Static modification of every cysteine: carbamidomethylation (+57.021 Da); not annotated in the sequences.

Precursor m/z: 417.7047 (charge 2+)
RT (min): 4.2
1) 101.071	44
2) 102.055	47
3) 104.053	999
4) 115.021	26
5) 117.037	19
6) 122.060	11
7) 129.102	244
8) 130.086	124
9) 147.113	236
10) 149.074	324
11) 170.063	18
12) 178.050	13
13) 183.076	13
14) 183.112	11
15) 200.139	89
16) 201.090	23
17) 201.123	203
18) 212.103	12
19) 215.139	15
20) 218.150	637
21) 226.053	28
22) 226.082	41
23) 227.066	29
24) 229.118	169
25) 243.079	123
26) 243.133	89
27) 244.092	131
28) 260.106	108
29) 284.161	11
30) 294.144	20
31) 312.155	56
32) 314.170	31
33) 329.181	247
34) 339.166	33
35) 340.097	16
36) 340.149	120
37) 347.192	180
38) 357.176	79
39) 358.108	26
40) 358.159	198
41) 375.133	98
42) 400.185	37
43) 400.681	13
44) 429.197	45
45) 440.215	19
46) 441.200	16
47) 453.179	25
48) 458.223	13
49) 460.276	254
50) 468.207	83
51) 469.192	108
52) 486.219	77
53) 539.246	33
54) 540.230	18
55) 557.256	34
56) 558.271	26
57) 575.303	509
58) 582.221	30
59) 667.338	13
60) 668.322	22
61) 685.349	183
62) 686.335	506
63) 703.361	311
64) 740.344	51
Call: MQDLEAK [99%]
Theoretical neutral mass: 833.3953 Da; Matched intensity: 83%; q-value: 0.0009; Residues the ladder does not order: none
Peaks accounted for:
ion	m/z
imm Q	101.071
imm E	102.055
imm M	104.053
y1-H2O	129.102
y1-NH3	130.086
y1	147.113
y2-H2O	200.139
y2-NH3	201.123
internal LE-CO	215.139
y2	218.150
internal DL	229.118
b2-NH3	243.079
internal LE	243.133
internal QD	244.092
b2	260.106
internal LEA	314.170
y3-H2O	329.181
internal DLE-H2O	340.149
y3	347.192
internal QDL	357.176
b3-NH3	358.108
internal DLE	358.159
b3	375.133
internal DLEA	429.197
y4	460.276
internal QDLE	486.219
y5-NH3	558.271
y5	575.303
y6-H2O	685.349
y6-NH3	686.335
y6	703.361

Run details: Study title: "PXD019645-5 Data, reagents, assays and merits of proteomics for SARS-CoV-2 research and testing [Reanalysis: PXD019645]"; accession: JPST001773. The proteins were cleaved with trypsin. Instrument | Orbitrap Fusion Lumos.